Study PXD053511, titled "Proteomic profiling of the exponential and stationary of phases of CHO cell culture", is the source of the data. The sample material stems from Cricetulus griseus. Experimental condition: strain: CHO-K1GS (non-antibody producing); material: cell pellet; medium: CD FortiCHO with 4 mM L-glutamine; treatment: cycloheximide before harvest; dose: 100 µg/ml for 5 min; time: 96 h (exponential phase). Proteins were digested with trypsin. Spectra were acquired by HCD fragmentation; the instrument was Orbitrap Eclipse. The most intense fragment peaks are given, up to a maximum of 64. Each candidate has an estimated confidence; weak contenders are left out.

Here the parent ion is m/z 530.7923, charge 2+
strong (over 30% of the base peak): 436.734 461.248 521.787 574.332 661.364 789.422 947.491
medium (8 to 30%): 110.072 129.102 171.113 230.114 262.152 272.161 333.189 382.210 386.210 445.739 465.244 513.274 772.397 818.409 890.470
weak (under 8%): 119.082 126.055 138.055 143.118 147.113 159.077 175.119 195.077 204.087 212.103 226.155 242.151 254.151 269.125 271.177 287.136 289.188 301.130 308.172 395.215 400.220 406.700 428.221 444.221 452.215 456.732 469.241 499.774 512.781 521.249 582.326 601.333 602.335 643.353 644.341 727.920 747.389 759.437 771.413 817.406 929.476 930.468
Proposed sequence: LGTQSLQASR (99%)
Mods: none | Formula: C43H77N15O16 | Theoretical neutral mass: 1059.5673 Da | Explained intensity: 79% | Backbone bonds with an ion: 9 of 9 | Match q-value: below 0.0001 | Order taken from the database: none
Interpreted peaks:
175.119  y1
262.152  y2
333.189  y3
461.248  y4
574.332  y5
661.364  y6
789.422  y7
395.215  y7++
890.470  y8
445.739  y8++
947.491  y9
171.113  b2
272.161  b3
400.220  b4
444.221  y4-NH3
643.353  y6-H2O
644.341  y6-NH3
771.413  y7-H2O
772.397  y7-NH3
386.210  y7-H2O++
436.734  y8-H2O++
929.476  y9-H2O
930.468  y9-NH3
465.244  y9-H2O++
254.151  b3-H2O
382.210  b4-H2O
469.241  b5-H2O
582.326  b6-H2O
143.118  a2
521.787  prec-H2O++
159.077  internal-GT
212.103  internal-TQ-H2O
230.114  internal-TQ
242.151  internal-LQ
269.125  internal-GTQ-H2O
287.136  internal-GTQ